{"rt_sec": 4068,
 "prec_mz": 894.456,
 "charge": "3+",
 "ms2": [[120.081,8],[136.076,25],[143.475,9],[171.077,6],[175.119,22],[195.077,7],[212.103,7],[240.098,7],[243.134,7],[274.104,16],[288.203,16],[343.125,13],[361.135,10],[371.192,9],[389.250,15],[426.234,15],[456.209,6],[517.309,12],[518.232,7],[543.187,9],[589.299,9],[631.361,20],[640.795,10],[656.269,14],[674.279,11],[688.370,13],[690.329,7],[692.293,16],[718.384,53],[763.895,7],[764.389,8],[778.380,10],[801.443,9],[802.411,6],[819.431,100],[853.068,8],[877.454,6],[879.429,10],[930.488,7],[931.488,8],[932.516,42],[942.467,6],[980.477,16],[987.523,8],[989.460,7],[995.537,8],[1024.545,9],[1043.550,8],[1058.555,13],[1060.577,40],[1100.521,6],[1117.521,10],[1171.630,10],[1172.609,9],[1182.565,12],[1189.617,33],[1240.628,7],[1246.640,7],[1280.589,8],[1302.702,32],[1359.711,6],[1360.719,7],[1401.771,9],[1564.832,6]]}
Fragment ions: 175.119 y1 +R | 288.203 y2 +L | 389.250 y3 +T | 517.309 y4 +Q | 718.384 y6 +SN | 819.431 y7 +T | 932.516 y8 +L | 1060.577 y9 +Q | 1189.617 y10 +E | 1302.702 y11 +L | 1401.771 y12 +V | 1564.832 y13 +Y | 995.537 y17++ | 274.104 b2 +TD[Carbamidomethyl] | 361.135 b3 +S | 692.293 b6 +LSM | 989.460 b9 +PSI | 1117.521 b10 +Q | 1280.589 b11 +Y | 802.411 y7-NH3 | 1043.550 y9-NH3 | 343.125 b3-H2O | 456.209 b4-H2O | 674.279 b6-H2O | 243.134 int(LE) | 371.192 int(LEQ) | 426.234 int(PSIQ) | 589.299 int(PSIQY) | 688.370 int(PSIQYV) | 136.076 immonium Y
Peptide: TD[Carbamidomethyl]SLSMPSIQYVLEQLTSNQTLR
Certainty: uncertain
Competing matches: [Carbamidomethyl]-TDSLSMPSIQYVLEQLTSNQTLR - outside chance
Too few site-determining ions to place the modification firmly.

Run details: Material from Caenorhabditis elegans was analysed. Sample conditions: treatment: BS3 cross-linking; dose: 0.5 mM BS3; extract: in-gel trypsin digest of cross-linked bands. enzyme=trypsin. MS used: Orbitrap Ascend.